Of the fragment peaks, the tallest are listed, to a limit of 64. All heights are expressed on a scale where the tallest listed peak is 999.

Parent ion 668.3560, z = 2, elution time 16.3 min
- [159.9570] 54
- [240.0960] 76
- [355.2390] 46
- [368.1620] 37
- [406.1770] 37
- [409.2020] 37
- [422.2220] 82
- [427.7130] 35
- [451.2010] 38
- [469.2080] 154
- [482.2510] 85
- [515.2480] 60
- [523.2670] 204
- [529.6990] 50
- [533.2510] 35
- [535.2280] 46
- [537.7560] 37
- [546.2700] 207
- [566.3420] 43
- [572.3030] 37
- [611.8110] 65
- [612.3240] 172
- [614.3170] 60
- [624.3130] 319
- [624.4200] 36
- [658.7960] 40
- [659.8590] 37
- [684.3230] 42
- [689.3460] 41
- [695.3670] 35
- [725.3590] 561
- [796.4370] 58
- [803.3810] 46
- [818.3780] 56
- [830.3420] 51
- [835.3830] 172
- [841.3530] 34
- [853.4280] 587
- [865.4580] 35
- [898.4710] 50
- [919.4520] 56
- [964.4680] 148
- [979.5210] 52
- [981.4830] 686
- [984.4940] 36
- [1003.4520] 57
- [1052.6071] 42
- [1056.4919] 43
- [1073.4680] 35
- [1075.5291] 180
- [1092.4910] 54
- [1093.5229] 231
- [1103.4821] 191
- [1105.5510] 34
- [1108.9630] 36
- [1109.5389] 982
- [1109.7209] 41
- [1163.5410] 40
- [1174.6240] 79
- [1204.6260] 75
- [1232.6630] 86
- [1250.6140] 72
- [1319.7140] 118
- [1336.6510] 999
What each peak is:
422.2220,y4+
523.2670,y5+
624.3130,y6+
725.3590,y7+
853.4280,y8+
981.4830,y9+
1109.5389,y10+
611.8110,y11++
355.2390,b3+
964.4680,y9-NH3+
1092.4910,y10-NH3+
546.2700,y10-H2O++
1204.6260,y11-H2O+
695.3670,b6-NH3+
659.8590,parent-NH3++
Sequence: LLQQQTTTTSSK
Certainty: 0.99
Not ruled out: nothing close
PTMs: none
Molecular formula: C55H98N16O22
Calculated mass: 1334.7042 Da
Matched intensity: 49%
Bond coverage: 8 of 11
Protein: Keratin, type II cytoskeletal 4 (KRT4, P19013)
Location: 171-182
Protein's organism: Homo sapiens
Neutral mass: 1334.697 Da
Cleavage: one end was not made by the enzyme

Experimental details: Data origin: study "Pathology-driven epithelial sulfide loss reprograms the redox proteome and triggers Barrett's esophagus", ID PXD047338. The sample under study is from Homo sapiens. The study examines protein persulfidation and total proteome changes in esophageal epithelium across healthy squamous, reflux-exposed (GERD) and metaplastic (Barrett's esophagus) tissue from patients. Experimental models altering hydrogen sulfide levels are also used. For digestion, trypsin was used. The peptides were measured on timsTOF Pro 2.